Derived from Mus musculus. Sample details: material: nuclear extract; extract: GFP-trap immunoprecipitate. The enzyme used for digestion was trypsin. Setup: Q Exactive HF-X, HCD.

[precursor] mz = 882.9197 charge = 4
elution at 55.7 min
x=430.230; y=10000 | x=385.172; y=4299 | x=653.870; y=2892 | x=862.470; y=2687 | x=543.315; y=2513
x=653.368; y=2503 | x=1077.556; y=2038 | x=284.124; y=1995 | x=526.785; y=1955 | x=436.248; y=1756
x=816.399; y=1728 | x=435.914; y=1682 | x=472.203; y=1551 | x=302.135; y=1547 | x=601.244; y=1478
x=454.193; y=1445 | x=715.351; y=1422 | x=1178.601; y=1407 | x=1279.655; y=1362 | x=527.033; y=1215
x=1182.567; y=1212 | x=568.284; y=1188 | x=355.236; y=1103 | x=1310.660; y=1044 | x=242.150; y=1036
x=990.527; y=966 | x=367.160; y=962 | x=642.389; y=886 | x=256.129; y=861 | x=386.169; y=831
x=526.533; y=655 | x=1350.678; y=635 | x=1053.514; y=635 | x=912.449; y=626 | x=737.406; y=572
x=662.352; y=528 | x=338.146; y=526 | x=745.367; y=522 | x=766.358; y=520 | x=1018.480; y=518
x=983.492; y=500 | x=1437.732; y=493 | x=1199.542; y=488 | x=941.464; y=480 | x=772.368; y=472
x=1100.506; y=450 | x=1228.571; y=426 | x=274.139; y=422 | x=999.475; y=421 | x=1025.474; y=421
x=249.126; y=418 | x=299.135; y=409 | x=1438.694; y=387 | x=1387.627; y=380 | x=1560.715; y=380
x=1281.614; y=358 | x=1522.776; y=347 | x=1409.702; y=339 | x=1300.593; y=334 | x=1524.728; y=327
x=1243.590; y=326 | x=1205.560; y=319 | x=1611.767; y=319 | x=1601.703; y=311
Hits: {"[Acetyl]-SATTSEAPNSAVSREASTQSSSATTSQGYVLPEGK": "90%"}
Molecular formula: C144H234N42O61
Monoisotopic mass: 3527.6500 Da
Precursor mass error: -0.1 ppm
Bonds covered: 13 of 34
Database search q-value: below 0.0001
From protein: Deleted in azoospermia-like (Dazl, Q64368)
Protein positions: 2-36
Explained peaks: 430.23: y4, 543.32: y5, 642.39: y6, 862.47: y8, 990.53: y9, 1077.56: y10, 1178.60: y11, 1279.66: y12, 1350.68: y13, 1437.73: y14, 1524.73: y15, 1611.77: y16, 302.14: b3, 912.45: y18-NH3^2, 284.12: b3-H2O, 385.17: b4-H2O, 472.20: b5-H2O, 601.24: b6-H2O, 274.14: a3, 299.14: int PNS